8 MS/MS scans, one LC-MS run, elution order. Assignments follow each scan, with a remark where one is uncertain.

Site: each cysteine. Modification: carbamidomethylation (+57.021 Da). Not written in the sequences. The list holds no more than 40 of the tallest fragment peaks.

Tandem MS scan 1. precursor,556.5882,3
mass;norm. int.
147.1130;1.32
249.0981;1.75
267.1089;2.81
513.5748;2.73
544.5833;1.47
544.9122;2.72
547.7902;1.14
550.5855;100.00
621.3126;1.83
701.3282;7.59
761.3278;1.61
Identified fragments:
* 147.1130 = y1
* 249.0981 = b2-H2O
* 267.1089 = b2
* 513.5748 = y13+++
* 550.5855 = parent-H2O+++
* 621.3126 = y11++
* 701.3282 = y12++
* 761.3278 = b13++
Interpretation: EHCYAMQGKTSIDK (uncertain)

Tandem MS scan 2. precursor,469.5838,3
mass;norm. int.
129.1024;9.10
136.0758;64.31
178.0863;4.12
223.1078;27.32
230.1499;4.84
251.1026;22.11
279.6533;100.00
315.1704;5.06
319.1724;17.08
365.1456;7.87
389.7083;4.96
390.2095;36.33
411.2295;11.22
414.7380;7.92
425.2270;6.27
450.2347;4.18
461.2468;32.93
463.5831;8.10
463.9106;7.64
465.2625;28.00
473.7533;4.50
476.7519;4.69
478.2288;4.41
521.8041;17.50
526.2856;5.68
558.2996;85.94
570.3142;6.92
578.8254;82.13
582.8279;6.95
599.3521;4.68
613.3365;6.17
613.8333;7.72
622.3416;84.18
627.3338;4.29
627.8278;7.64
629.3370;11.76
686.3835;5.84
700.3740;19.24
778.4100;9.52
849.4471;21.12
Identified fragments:
* 136.0758 = immonium Y
* 223.1078 = a2
* 230.1499 = TK internal
* 251.1026 = b2
* 279.6533 = y6++
* 315.1704 = y7++
* 319.1724 = y3
* 365.1456 = b3
* 389.7083 = b7++
* 390.2095 = y4
* 414.7380 = y9++
* 425.2270 = b8++
* 450.2347 = a4
* 461.2468 = y5
* 463.5831 = parent-H2O+++
* 463.9106 = parent-NH3+++
* 465.2625 = y10++
* 473.7533 = b9++
* 478.2288 = b4
* 521.8041 = y11++
* 558.2996 = y6
* 570.3142 = y12-NH3++
* 578.8254 = y12++
* 613.3365 = y13-H2O++
* 613.8333 = y13-NH3++
* 622.3416 = y13++
* 629.3370 = y7
* 700.3740 = y8
* 778.4100 = b7
* 849.4471 = b8
Interpretation: YSNLTKAAPAAGSR (secure)
Modified residues: none; Formula: C60H99N19O20; Bonds covered: 11 of 13; Stretches of unproven order: G12-R14

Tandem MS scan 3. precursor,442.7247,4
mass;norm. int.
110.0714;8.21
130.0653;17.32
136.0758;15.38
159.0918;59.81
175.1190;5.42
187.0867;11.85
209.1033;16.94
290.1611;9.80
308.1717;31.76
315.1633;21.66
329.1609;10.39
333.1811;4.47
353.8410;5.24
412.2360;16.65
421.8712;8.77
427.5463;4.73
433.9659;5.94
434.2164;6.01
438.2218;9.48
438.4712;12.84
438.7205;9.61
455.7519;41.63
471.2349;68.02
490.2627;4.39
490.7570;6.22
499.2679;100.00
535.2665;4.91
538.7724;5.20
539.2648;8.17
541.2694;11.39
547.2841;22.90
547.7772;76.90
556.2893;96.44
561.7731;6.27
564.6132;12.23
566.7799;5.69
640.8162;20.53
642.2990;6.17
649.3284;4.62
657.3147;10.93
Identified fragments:
* 110.0714 = immonium H
* 136.0758 = immonium Y
* 159.0918 = immonium W
* 175.1190 = y1
* 209.1033 = b2
* 290.1611 = b3-H2O
* 308.1717 = b3
* 329.1609 = b5++
* 333.1811 = y8+++
* 412.2360 = y6++
* 438.2218 = parent-H2O++++
* 438.4712 = parent-NH3++++
* 438.7205 = parent-NH3++++ isotope
* 455.7519 = y7++
* 471.2349 = b4
* 490.2627 = y8-H2O++
* 490.7570 = y8-NH3++
* 499.2679 = y8++
* 547.2841 = y9-H2O++
* 547.7772 = y9-NH3++
* 556.2893 = y9++
* 640.8162 = y10-NH3++
* 649.3284 = y10++
* 657.3147 = b5
Interpretation: HAVYWNSSNQHLRR (secure)
Modified residues: none; Formula: C77H114N28O21; Bonds covered: 8 of 13; Stretches of unproven order: H1-A2, N9-R13

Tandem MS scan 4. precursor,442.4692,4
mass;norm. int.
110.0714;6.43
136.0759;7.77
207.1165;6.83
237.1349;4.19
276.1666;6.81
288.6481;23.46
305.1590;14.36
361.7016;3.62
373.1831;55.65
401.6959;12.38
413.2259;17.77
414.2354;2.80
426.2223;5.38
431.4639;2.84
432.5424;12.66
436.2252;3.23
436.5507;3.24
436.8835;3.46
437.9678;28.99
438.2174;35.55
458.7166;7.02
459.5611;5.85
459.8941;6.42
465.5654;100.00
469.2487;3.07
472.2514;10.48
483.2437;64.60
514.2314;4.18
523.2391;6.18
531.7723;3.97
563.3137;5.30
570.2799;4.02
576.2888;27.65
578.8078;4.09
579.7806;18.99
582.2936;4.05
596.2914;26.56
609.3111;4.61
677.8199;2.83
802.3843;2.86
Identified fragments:
* 110.0714 = immonium H
* 136.0759 = immonium Y
* 207.1165 = y3++
* 237.1349 = VH internal
* 276.1666 = y2
* 288.6481 = y4++
* 305.1590 = b5++
* 361.7016 = b6++
* 373.1831 = b3
* 401.6959 = y6++
* 413.2259 = y3
* 426.2223 = b7++
* 432.5424 = y10+++
* 437.9678 = parent-H2O++++
* 438.2174 = parent-NH3++++
* 458.7166 = y7++
* 465.5654 = y11+++
* 472.2514 = b4
* 483.2437 = b8++
* 514.2314 = y8-H2O++
* 523.2391 = y8++
* 531.7723 = b9++
* 576.2888 = y4
* 579.7806 = y9++
* 596.2914 = b10++
* 609.3111 = b5
* 677.8199 = b11++
* 802.3843 = y6
Interpretation: RTDVHLENPEYHTR (secure)
Modified residues: none; Formula: C75H115N25O25; Bonds covered: 10 of 13; Stretches of unproven order: R1-D3, T13-R14

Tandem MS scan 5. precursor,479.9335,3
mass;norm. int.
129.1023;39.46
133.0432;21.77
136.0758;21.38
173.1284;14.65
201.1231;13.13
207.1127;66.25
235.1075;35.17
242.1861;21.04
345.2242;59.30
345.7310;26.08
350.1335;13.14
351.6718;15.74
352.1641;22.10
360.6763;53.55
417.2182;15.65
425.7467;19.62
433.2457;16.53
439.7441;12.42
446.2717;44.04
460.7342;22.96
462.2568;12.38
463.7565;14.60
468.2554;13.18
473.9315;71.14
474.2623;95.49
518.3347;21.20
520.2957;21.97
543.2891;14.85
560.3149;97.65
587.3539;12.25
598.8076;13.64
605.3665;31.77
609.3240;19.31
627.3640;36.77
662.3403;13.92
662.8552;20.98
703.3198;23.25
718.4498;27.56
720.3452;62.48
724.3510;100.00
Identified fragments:
* 133.0432 = immonium C(cam)
* 136.0758 = immonium Y
* 173.1284 = LS-CO internal
* 201.1231 = LS internal
* 242.1861 = b2
* 345.2242 = y3
* 351.6718 = y6-H2O++
* 352.1641 = y6-NH3++
* 360.6763 = y6++
* 417.2182 = y7++
* 439.7441 = b7++
* 446.2717 = y4
* 460.7342 = y8++
* 473.9315 = parent-H2O+++
* 474.2623 = parent-NH3+++
* 518.3347 = b4
* 543.2891 = y5-NH3
* 560.3149 = y5
* 587.3539 = b5-H2O
* 598.8076 = y10++
* 605.3665 = b5
* 662.8552 = y11++
* 703.3198 = y6-NH3
* 718.4498 = b6
* 720.3452 = y6
Interpretation: LKYLSICNTGIR (secure)
Modified residues: only the fixed ones; Formula: C63H108N18O18S; Bonds covered: 8 of 11; Stretches of unproven order: Y3-L4, G10-R12

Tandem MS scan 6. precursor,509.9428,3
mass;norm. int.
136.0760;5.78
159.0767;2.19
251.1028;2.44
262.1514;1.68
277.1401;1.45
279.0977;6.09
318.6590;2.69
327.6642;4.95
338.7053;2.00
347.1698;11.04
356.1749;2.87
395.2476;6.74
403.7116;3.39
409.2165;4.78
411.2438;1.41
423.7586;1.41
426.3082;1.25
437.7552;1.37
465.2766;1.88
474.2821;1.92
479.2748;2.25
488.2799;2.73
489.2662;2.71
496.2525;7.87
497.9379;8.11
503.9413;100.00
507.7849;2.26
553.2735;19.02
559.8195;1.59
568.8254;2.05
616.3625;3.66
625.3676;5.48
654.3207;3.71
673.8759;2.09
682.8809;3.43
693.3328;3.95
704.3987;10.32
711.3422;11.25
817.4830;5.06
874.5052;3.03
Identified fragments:
* 136.0760 = immonium Y
* 159.0767 = GT internal
* 251.1028 = a2
* 262.1514 = y2
* 277.1401 = y5++
* 279.0977 = b2
* 318.6590 = y6-H2O++
* 327.6642 = y6++
* 347.1698 = y7-H2O++
* 356.1749 = y7++
* 403.7116 = y8-H2O++
* 409.2165 = y3
* 426.3082 = IKAL internal
* 437.7552 = b8++
* 479.2748 = b9-H2O++
* 488.2799 = b9++
* 496.2525 = y4
* 503.9413 = parent-H2O+++
* 507.7849 = b10-H2O++
* 553.2735 = y5
* 559.8195 = y11-H2O++
* 568.8254 = y11++
* 616.3625 = y12-H2O++
* 625.3676 = y12++
* 654.3207 = y6
* 673.8759 = y13-H2O++
* 682.8809 = y13++
* 693.3328 = y7-H2O
* 704.3987 = b6
* 711.3422 = y7
* 817.4830 = b7
* 874.5052 = b8
Interpretation: YDIKALIGTGSFSR (secure)
Modified residues: none; Formula: C69H110N18O21; Bonds covered: 10 of 13; Stretches of unproven order: K4-L6, S13-R14

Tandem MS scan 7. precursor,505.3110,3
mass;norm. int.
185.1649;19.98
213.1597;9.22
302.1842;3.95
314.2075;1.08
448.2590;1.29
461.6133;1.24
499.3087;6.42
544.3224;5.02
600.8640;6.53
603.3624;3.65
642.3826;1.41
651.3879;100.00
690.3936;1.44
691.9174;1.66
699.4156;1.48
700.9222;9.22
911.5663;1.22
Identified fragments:
* 185.1649 = a2
* 213.1597 = b2
* 302.1842 = y5++
* 314.2075 = b3
* 499.3087 = parent-H2O+++
* 544.3224 = y10++
* 600.8640 = y11++
* 603.3624 = y5
* 642.3826 = y12-H2O++
* 651.3879 = y12++
* 690.3936 = y6
* 691.9174 = y13-H2O++
* 700.9222 = y13++
* 911.5663 = b9
Interpretation: LVTLARGLSPAFLR (probable)
Modified residues: none; Formula: C70H120N20O17; Bonds covered: 6 of 13; Stretches of unproven order: A5-L8, P10-R14

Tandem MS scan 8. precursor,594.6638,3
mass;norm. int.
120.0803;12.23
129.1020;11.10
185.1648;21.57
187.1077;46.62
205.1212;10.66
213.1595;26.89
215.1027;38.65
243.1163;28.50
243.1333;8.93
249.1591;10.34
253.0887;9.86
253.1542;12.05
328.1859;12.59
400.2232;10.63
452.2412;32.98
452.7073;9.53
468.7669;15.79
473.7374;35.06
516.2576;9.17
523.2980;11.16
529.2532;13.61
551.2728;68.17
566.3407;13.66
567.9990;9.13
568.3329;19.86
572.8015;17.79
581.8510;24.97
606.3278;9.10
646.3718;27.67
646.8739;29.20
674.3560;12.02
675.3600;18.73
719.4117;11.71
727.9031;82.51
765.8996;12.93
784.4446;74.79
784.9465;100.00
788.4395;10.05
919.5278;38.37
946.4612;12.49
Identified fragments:
* 187.1077 = a2
* 215.1027 = b2
* 328.1859 = b3
* 468.7669 = y7++
* 523.2980 = y12+++
* 581.8510 = y9++
* 646.3718 = y10++
* 646.8739 = y10++ isotope
* 727.9031 = y11++
* 784.4446 = y12++
* 784.9465 = y12++ isotope
Interpretation: DVLYELLQYIKTQR (probable)
Modified residues: none; Formula: C82H132N20O24; Bonds covered: 5 of 13; Stretches of unproven order: D1-V2, Q8-R14

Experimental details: Experimental condition: run type: standard. Frag. method: HCD. Origin: chemical peptide synthesis.